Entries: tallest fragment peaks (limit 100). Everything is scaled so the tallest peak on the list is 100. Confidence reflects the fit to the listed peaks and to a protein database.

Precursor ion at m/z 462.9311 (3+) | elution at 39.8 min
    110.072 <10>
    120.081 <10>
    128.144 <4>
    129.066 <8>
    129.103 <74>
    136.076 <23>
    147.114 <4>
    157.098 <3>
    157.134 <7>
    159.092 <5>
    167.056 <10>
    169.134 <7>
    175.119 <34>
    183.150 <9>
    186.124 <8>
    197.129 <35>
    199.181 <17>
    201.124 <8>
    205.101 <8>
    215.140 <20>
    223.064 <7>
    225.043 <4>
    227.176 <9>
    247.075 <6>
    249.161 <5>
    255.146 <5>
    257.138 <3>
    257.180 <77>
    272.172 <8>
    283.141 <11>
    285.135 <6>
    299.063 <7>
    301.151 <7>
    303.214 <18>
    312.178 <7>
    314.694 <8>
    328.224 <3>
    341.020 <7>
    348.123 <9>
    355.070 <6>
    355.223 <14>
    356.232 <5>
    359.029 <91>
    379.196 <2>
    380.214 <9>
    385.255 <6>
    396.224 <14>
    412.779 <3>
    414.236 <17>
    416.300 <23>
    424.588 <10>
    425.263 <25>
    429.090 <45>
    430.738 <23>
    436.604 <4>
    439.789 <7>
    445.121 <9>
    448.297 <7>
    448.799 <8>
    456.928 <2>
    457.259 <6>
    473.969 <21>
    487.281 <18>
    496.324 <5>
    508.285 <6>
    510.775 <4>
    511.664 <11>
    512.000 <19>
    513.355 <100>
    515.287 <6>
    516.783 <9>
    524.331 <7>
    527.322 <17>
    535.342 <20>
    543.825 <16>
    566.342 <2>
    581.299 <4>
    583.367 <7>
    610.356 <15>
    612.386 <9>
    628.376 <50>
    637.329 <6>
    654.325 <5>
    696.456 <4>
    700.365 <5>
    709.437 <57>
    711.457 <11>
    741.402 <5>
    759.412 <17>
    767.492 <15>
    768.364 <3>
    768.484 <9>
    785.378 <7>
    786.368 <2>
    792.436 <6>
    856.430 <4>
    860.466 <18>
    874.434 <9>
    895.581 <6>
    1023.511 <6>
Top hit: [Carbamyl]-Q[Deamidated]KLLTMDPIKR
Probability: 99%
Modifications: carbamylation on the N-terminus and deamidation on Q1
Molecular formula: C60H107N17O18S
Calculated mass: 1385.7701 Da
Backbone bonds with an ion: 9 of 10
Species: Homo sapiens
Measured neutral mass: 1385.771 Da
Residues the ladder does not order: Q1-K2
Peak assignments: y4+ 513.355, y4++ 257.180, b5+ 628.376, y1+ 175.119, y7++ 430.738, y3+ 416.300, y8++ 487.281, y2+ 303.214, y7+ 860.466, b6+ 759.412, b4+ 527.322, b3+ 414.236, y9++ 543.825, b5-H2O+ 610.356, b3-H2O+ 396.224, b2-H2O+ 283.141, b7+ 874.434, internal TMD 348.123, b6++ 380.214, y5++ 314.694, b2+ 301.151, prec-NH3+++ 457.259, y4-NH3+ 496.324, b6-H2O+ 741.402, b7-H2O+ 856.430, internal LLT 328.224, prec-H2O+++ 456.928

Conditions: Sampled organism(s): Homo sapiens. How were the ions fragmented? By HCD.